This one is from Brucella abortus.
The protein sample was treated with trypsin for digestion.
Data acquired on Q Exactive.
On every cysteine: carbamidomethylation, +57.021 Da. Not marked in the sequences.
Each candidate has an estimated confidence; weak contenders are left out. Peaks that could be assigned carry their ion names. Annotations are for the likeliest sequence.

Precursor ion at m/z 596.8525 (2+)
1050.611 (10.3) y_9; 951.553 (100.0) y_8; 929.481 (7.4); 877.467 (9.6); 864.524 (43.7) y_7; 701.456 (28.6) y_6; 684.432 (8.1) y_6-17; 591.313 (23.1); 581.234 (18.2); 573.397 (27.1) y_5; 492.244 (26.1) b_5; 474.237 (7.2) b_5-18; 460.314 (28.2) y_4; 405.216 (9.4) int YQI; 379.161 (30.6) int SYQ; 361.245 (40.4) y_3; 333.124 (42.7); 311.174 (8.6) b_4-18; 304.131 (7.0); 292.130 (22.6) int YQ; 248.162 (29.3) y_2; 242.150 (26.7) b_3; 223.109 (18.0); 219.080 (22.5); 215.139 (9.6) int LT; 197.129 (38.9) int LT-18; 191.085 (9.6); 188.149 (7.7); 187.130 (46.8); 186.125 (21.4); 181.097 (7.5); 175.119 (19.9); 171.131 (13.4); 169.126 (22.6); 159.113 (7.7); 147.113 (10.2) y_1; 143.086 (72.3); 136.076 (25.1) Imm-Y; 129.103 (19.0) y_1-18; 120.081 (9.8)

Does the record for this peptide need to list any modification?
No modification to report.

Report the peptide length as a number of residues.
Residues: 11.

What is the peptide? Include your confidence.
AAVSYQIVLTK
P(correct): 0.99